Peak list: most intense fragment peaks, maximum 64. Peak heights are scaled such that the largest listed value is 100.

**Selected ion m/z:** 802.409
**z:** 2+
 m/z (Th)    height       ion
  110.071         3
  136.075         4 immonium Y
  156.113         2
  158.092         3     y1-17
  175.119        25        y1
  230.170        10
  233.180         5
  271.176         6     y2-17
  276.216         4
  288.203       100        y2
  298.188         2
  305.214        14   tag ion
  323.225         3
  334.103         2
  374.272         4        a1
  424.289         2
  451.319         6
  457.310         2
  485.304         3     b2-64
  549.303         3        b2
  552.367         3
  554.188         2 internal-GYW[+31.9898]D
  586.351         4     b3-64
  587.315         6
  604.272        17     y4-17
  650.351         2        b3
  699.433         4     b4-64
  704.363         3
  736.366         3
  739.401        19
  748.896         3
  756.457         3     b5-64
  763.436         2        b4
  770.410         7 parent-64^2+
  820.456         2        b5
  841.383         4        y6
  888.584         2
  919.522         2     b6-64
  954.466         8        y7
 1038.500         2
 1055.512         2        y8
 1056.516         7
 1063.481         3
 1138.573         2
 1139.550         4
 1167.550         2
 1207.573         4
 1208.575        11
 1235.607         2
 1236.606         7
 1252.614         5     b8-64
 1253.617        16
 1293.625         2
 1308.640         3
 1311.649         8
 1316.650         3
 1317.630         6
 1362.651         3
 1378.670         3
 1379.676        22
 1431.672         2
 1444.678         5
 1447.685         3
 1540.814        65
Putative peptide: [+304.2071]-PM[+15.9949]TLGYW[+31.9898]DIR [70%]; [+304.2071]-P[+15.9949]MTLGYW[+31.9898]DIR [15%]
Neutral mass: 1602.803 Da

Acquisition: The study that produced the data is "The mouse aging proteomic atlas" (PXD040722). Source species: Mus musculus. The sample: strain: C57BL/6J; genotype: wild type; mixed in run: ages 6, 15, 24 and 30 months. Protease: trypsin. These spectra were measured on Orbitrap Fusion Lumos.